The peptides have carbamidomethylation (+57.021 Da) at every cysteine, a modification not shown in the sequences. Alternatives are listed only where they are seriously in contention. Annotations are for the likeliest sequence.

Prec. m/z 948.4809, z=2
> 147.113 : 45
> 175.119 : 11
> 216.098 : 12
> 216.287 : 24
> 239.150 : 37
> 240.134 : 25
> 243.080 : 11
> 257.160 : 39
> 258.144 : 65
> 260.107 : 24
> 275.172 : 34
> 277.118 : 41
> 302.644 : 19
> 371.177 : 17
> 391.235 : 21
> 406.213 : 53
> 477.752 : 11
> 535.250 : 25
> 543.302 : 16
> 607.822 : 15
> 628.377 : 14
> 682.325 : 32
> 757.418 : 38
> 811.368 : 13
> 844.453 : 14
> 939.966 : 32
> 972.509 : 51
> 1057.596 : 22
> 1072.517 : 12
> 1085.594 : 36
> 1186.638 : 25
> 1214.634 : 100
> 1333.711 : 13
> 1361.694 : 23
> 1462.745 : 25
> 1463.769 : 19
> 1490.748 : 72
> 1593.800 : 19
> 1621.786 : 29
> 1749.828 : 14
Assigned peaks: y1 +K (147.113) | y2 +Q (275.172) | y3 +M (406.213) | y4 +E (535.250) | y5 +F (682.325) | y6 +E (811.368) | b6 (628.377) | b7 +E (757.418) | b8 +S (844.453) | b9 +Q (972.509) | b10 +L (1085.594) | b10^2 (543.302) | b11 +E (1214.634) | b11^2 (607.822) | b12 +F (1361.694) | b13 +E (1490.748) | b14 +M (1621.786) | b15 +Q (1749.828) | y2-H2O (257.160) | y2-NH3 (258.144) | b2-NH3 (239.150) | b9-H2O^2 (477.752) | a10 (1057.596) | a11 (1186.638) | a12 (1333.711) | a13 (1462.745) | a14 (1593.800) | precursor-NH3^2 (939.966) | internal SQ (216.098) | internal MQ (260.107) | internal EF (277.118)
Top candidate: VRVTTAESQLEFEMQK
Confidence: 0.99
Modified residues: none | Elemental formula: C81H134N22O28S | Monoisotopic mass: 1894.9459 Da | Bonds covered: 10 of 15 | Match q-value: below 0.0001 | Protein match: Antigen II/3 (elp, Q05768) | Location: 12-27 | Species: Echinococcus multilocularis | Measured neutral mass: 1894.947 Da | Order not fixed by the main ion series: V1-A6

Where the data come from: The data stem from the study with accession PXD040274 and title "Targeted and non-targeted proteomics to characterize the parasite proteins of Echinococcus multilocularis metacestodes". This sample is of Echinococcus multilocularis origin. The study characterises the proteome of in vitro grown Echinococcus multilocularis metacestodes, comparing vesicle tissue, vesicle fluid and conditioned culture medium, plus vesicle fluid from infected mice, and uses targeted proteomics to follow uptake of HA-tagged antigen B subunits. Recorded for this sample: material: metacestode vesicle tissue; method: nanoLC C18, Q Exactive, data-dependent label-free. Protease: trypsin. The technique used to fragment the peptides was HCD.